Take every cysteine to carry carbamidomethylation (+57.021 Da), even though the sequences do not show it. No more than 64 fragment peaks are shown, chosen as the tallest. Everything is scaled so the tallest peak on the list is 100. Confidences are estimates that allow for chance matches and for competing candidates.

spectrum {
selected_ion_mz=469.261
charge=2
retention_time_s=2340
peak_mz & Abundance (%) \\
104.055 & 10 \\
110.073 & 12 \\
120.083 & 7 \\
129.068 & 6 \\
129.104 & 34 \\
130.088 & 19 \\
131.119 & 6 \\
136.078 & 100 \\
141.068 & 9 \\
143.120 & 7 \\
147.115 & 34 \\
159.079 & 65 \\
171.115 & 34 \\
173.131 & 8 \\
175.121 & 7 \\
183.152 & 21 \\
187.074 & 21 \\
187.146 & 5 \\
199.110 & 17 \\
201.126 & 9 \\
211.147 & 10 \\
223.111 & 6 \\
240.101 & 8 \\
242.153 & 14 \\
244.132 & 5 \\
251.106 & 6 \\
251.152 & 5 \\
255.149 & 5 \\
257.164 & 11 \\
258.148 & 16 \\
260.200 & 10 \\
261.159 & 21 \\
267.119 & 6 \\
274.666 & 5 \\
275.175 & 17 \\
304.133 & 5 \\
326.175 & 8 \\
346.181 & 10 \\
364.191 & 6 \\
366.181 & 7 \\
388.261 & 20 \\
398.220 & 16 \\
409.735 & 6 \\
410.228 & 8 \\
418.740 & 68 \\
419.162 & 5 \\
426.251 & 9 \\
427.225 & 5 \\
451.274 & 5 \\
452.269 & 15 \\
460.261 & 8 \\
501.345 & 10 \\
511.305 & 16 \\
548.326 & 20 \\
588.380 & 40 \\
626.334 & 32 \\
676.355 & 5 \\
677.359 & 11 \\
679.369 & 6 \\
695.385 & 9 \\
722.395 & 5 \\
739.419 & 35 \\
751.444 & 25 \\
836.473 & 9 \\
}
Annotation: [(147.115, "y1 +K"), (275.175, "y2 +Q"), (388.261, "y3 +I"), (501.345, "y4 +I"), (588.380, "y5 +S"), (751.444, "y6 +Y"), (187.074, "b2 +DA"), (129.104, "y1-H2O"), (130.088, "y1-NH3"), (257.164, "y2-H2O"), (258.148, "y2-NH3"), (419.162, "b4-H2O"), (159.079, "a2"), (346.181, "int(YSI-H2O)"), (364.191, "int(YSI)"), (136.078, "imm Y")]
Sequence: DAYSIIQK
How sure: 99%
Alternatives: nothing close
Mods: none; Formula: C42H68N10O14; Explained intensity: 43%; Bond coverage: 6 of 7; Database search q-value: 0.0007; Observed mass: 936.507 Da; Residues whose order the peaks leave open: D1-A2

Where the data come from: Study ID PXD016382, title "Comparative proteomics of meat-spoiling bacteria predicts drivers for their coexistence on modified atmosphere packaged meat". Conditions of this sample: material: bacterial cells; medium: meat simulation medium; time: exponential growth phase. Proteins were subjected to digestion with trypsin. Setup: Q Exactive HF-X, HCD.